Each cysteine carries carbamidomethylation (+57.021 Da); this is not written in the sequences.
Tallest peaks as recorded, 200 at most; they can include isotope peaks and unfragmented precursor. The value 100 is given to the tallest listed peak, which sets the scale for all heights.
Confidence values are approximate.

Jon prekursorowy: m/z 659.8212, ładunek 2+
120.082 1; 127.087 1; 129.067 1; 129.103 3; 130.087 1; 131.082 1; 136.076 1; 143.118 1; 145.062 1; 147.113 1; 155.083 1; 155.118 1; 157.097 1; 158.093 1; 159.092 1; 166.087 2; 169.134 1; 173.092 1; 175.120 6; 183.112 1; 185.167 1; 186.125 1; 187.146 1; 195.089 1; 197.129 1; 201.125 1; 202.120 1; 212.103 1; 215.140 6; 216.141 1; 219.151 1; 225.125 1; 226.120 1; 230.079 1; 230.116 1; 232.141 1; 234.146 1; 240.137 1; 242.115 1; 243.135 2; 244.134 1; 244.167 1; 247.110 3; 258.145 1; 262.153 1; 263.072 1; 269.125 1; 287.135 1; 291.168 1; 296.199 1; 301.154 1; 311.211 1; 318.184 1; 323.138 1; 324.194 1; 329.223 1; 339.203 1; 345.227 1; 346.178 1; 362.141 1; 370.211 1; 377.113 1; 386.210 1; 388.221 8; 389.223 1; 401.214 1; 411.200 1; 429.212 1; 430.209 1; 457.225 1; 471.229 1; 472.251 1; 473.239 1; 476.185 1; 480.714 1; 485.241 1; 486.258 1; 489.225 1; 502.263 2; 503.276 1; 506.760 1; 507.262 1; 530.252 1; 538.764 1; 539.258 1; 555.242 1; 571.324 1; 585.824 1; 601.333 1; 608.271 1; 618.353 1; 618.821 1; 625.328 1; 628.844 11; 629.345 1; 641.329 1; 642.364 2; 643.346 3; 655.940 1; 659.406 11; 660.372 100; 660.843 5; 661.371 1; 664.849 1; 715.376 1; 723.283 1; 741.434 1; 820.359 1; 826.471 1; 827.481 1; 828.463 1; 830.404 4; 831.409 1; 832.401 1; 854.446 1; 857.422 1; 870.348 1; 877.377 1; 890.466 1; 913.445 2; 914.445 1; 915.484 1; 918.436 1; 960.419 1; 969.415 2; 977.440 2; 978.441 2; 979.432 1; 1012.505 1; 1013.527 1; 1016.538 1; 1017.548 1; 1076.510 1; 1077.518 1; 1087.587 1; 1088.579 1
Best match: EIVM(+15.99)DNVNPGSK (prob. 99%)
Matched intensity: 21%; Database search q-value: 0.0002; Order not fixed by the main ion series: E1-I2
Assignments:
- y4, 388.221
- a2, 215.140
- y8, 830.404
- y1-H2O, 129.103
- b2, 243.135
- y9, 977.440
- y5, 502.263
- y9-CH4SO, 913.445
- y9 M+1, 978.441
- y7, 715.376
- y1, 147.113
- y8 M+1, 831.409
- y4 M+1, 389.223
- y10-CH4SO, 1012.505
- y10, 1076.510
- y9^2, 489.225
- b3-H2O, 324.194
- y1-NH3, 130.087
- y6, 601.333
- y9-CH4SO M+1, 914.445
- b2-H2O, 225.125
- internal VM(+15.99)DN, 476.185
- y10 M+1, 1077.518
- internal M(+15.99)DN, 377.113
- y9-CH4SO^2, 457.225
- y2, 234.146
- y4-H2O, 370.211
- internal VM(+15.99)D, 362.141
- b4-H2O, 471.229
- y3, 291.168
- y5-NH3, 485.241
- internal NPG, 269.125
- a2 M+1, 216.141
- y9-NH3, 960.419
- y9-NH3^2, 480.714
- internal PGS, 242.115

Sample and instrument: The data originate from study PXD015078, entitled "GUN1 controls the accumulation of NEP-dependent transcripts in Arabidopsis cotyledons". The sample material stems from Arabidopsis thaliana. Sample conditions: strain: Col-0; genotype: wild type; material: seedlings (cotyledons); treatment: none (no lincomycin); time: 6 days after sowing; extract: soluble protein fraction. Protease: trypsin. Instrument for these spectra: Q Exactive.